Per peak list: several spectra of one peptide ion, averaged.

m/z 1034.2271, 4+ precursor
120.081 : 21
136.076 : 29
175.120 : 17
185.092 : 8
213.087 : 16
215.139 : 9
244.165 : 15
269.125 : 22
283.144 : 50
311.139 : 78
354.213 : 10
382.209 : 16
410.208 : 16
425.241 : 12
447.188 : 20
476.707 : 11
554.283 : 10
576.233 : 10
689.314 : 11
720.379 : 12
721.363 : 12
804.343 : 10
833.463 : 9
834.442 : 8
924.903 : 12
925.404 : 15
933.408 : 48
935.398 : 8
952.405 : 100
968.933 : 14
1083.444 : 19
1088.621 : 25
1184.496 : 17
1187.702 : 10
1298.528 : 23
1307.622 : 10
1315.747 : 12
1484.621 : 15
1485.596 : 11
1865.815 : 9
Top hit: YFVPDVLETC[Carbamidomethyl]Q[Deamidated]LSMGLTELAPGNLWNTM[Oxidation]PC[Carbamidomethyl]HTHER, very likely, 85%; else other, long shot, 15%
Theoretical neutral mass: 4132.8791 Da
Explained intensity: 63%
Annotated peaks:
120.081 → Imm-F
136.076 → Imm-Y
175.120 → y1
185.092 → int(PD-CO)
213.087 → int(PD)
215.139 → int(LT)
269.125 → int(PGN)
283.144 → a2
311.139 → b2
382.209 → a3
410.208 → b3
425.241 → int(PDVL)
554.283 → int(PDVLE)
721.363 → b6
834.442 → b7
924.903 → y15-NH3++
925.404 → y15-NH3++ isotope
933.408 → y15++
968.933 → y16++
1083.444 → y8
1184.496 → y9
1298.528 → y10
1484.621 → y11
1865.815 → y15

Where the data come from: Taxon: Escherichia coli. Peptides were fragmented with HCD.